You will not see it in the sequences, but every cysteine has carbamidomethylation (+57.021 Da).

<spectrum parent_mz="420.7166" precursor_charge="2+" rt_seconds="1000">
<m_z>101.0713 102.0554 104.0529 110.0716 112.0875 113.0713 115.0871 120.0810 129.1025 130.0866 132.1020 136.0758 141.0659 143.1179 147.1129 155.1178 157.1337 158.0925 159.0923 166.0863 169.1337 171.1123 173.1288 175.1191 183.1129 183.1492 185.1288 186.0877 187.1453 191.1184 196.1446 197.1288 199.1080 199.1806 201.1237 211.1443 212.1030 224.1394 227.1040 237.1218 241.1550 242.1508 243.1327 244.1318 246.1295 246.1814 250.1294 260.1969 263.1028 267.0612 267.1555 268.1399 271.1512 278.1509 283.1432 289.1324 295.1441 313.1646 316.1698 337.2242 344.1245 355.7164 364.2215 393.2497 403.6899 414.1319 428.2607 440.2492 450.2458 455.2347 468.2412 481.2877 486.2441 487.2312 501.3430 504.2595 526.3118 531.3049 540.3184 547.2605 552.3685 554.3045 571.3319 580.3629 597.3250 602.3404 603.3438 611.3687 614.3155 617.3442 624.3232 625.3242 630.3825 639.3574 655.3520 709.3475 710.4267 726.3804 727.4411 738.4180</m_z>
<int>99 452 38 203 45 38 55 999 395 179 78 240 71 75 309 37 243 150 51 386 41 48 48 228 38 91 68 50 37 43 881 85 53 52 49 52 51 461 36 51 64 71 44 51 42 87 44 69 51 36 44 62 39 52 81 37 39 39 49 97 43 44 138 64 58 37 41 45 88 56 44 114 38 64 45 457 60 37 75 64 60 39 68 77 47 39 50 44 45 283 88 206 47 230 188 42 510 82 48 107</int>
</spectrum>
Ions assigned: 147.1129 y(1) +K, 246.1814 y(2) +V, 393.2497 y(3) +F, 540.3184 y(4) +F, 655.3520 y(5) +D, 726.3804 y(6) +A, 186.0877 b(2) +NA, 129.1025 y(1)-H2O, 130.0866 y(1)-NH3, 158.0925 a(2), 120.0810 immonium F
Ranking: {"NADFFVK": "90%"}
Elemental formula: C40H57N9O11 | Calculated monoisotopic mass: 839.4178 Da | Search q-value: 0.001 | Organism: Saccharomyces cerevisiae | Measured neutral mass: 839.419 Da | Cleavage: one end was not made by the enzyme | Order not shown by the fragments: none

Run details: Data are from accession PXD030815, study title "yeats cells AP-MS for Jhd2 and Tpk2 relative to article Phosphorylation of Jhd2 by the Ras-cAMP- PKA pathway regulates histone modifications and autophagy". Sample species: Saccharomyces cerevisiae. Experimental condition: material: affinity-purified protein complexes from cell lysate; medium: YPD rich medium; time: grown to OD600 1.0; extract: anti-FLAG or IgG bead affinity purification, on-bead trypsin digest. Enzyme: trypsin. Fragmentation: HCD; instrument: Q Exactive HF.